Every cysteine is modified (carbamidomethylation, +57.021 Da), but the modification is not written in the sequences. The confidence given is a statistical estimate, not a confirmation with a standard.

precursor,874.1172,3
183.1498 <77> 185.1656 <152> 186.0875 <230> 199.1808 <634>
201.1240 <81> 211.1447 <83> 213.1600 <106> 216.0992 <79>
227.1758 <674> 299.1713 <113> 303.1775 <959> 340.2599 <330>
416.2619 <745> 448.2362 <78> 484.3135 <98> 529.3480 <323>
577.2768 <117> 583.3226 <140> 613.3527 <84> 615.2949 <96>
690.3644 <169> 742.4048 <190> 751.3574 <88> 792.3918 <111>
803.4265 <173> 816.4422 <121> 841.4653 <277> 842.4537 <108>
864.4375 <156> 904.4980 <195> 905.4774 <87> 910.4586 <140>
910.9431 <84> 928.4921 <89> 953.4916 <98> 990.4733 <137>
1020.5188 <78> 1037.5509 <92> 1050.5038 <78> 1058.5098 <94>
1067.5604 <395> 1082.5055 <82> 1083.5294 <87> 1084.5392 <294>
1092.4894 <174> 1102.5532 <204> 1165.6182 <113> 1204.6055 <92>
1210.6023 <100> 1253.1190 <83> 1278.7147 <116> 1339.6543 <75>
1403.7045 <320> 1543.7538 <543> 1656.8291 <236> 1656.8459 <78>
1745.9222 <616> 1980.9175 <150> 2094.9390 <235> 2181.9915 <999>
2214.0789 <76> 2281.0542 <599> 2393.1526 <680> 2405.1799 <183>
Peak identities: a2 (199.1808); b2 (227.1758); b3 (340.2599); y7 (816.4422); y15^2+ (910.4586); y16^2+ (990.4733); b18-H2O^2+ (1058.5098); y18-H2O^2+ (1082.5055); y10 (1210.6023); y11 (1339.6543); y13 (1543.7538); y14 (1656.8291); y17 (2094.9390); y18 (2181.9915); y19 (2281.0542)
Ranking:
- LILVSDCYLGFEQEHSIEQLAR, 90%
PTMs: only the fixed ones; Theoretical neutral mass: 2619.3003 Da; Bond coverage: 11 of 21; Observed mass: 2619.330 Da

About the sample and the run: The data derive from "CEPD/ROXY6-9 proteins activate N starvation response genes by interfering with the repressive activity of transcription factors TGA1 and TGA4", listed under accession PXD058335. Sampled organism(s): Arabidopsis thaliana. Sample conditions: strain: Col-0; material: root; treatment: biotin 150 µM, 1 h; extract: streptavidin pull-down of biotinylated proteins. The enzyme used for digestion was trypsin. Spectra from Q Exactive HF. Peaks come from MaxQuant's processed lists, in which most multiply charged fragments are given as 1+.